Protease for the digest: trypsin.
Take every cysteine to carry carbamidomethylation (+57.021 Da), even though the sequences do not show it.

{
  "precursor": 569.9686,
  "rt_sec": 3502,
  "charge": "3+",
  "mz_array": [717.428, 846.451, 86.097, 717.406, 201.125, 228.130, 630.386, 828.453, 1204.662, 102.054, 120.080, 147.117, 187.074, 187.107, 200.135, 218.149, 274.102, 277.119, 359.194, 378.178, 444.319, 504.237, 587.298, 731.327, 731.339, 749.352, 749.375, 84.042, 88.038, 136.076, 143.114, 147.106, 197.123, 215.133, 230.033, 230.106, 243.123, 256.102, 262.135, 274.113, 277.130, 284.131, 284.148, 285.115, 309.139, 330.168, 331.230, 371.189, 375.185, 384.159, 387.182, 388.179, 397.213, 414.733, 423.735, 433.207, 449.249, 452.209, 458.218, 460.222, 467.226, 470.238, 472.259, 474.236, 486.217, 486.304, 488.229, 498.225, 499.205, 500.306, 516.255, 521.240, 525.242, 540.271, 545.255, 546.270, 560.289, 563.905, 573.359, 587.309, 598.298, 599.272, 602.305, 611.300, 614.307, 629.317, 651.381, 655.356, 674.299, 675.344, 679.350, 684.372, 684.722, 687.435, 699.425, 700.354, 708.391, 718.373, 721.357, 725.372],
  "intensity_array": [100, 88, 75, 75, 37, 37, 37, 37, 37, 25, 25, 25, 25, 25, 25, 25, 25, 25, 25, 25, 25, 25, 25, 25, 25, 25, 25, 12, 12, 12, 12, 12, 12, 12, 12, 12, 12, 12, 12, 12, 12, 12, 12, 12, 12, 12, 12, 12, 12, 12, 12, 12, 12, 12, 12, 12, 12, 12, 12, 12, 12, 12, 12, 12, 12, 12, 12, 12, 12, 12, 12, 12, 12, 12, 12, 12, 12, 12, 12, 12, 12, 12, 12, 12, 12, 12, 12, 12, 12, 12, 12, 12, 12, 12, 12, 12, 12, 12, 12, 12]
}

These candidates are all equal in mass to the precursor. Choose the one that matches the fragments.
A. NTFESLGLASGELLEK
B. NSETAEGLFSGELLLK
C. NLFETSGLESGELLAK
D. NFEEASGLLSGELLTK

C, NLFETSGLESGELLAK. Match counts for b and y ions: 3 for A, 0 for B, 12 for C and 0 for D.

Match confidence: firm, 99%
Ions assigned: imm. L/I = 86.097 | imm. E = 102.054 | imm. F = 120.080 | y2-17 = 201.125 | y2 = 218.149 | b2 = 228.130 | internal ESG = 274.102 | internal LES = 330.168 | y3 = 331.230 | internal TSGL = 359.194 | y8-18^2 = 414.733 | y8^2 = 423.735 | y4 = 444.319 | b4 = 504.237 | y5 = 573.359 | y6 = 630.386 | y7 = 717.406 | b7-18 = 731.339 | b7 = 749.352 | y8-18 = 828.453 | y8 = 846.451 | y12 = 1204.662